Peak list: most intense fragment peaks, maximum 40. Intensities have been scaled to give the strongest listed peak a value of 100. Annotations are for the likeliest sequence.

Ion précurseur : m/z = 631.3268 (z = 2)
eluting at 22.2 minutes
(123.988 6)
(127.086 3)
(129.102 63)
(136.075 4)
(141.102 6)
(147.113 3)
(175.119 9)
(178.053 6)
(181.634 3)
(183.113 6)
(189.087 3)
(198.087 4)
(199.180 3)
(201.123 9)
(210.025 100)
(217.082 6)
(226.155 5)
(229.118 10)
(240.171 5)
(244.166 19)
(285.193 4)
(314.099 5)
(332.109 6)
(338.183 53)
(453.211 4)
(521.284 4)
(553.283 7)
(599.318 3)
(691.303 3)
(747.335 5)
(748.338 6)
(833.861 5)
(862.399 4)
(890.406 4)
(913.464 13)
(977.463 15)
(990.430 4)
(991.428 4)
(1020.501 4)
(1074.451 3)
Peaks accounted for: 147.113 (y1 +K) | 244.166 (y2 +P) | 977.463 (y9) | 553.283 (y10 2+ +K) | 285.193 (b2 +(cam)-VK) | 453.211 (b8 2+) | 226.155 (y2-H2O) | 913.464 (y9-CH4SO) | 521.284 (y10-CH4SO 2+) | 129.102 (a1)
Possible peptides:
1. (cam)-VKGDVDM(ox)SLPK: 85%
Formula: C53H92N14O19S
Calculated monoisotopic mass: 1260.6384 Da
Precursor mass error: +0.5 ppm
Bond coverage: 5 of 10
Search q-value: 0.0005
From protein: AHNAK nucleoprotein (Ahnak, E9Q616)
Observed mass: 1260.639 Da

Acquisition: The sample material stems from Mus musculus. Experimental condition: material: keratinocytes; genotype: Cre-inducible TurboID-MAP3K1 transgenic. The peptides come from proteins digested with trypsin. Data were collected with HCD fragmentation on Orbitrap Eclipse.